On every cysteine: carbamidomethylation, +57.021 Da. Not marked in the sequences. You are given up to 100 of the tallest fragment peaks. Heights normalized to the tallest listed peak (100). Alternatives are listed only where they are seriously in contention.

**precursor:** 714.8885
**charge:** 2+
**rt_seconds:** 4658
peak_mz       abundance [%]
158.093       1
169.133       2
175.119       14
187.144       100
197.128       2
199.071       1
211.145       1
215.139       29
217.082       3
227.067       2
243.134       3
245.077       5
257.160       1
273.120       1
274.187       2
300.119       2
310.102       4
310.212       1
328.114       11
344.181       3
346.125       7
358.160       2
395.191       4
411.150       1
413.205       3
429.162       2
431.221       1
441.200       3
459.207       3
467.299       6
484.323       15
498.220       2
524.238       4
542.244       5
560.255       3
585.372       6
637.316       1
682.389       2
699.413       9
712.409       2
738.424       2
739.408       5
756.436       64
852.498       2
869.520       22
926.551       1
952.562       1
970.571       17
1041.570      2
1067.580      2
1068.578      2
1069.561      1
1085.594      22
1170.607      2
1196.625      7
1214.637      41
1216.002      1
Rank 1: TIEDTIGNTPLVR, firm, 99%
Modifications: none
Formula: C61H105N17O22
Precursor mass error: +0.3 ppm
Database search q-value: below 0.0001
Assignments:
ion	m/z
y1-NH3	158.093
y1	175.119
a2	187.144
b2-H2O	197.128
internal-DT-H2O	199.071
internal-PL	211.145
b2	215.139
internal-DT	217.082
internal-ED-H2O	227.067
internal-IE	243.134
internal-ED	245.077
y2-NH3	257.160
internal-GNT	273.120
y2	274.187
internal-PLV	310.212
internal-EDT-H2O	328.114
b3	344.181
internal-EDT	346.125
internal-IED	358.160
b4-H2O	441.200
b4	459.207
y4-NH3	467.299
y4	484.323
b5-H2O	542.244
b5	560.255
y5	585.372
y6-NH3	682.389
y6	699.413
y7-H2O	738.424
y7-NH3	739.408
y7	756.436
y8-NH3	852.498
y8	869.520
y9-H2O	952.562
y9	970.571
y10-H2O	1067.580
y10-NH3	1068.578
y10	1085.594
y11-H2O	1196.625
y11	1214.637

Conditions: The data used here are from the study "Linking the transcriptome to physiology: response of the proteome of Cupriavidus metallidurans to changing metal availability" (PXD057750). Origin (species): Cupriavidus metallidurans CH34. Conditions of this sample: medium: Tris-buffered mineral salt medium with sodium gluconate. The enzyme used for digestion was trypsin. Recorded with HCD fragmentation (instrument: Orbitrap Exploris 480).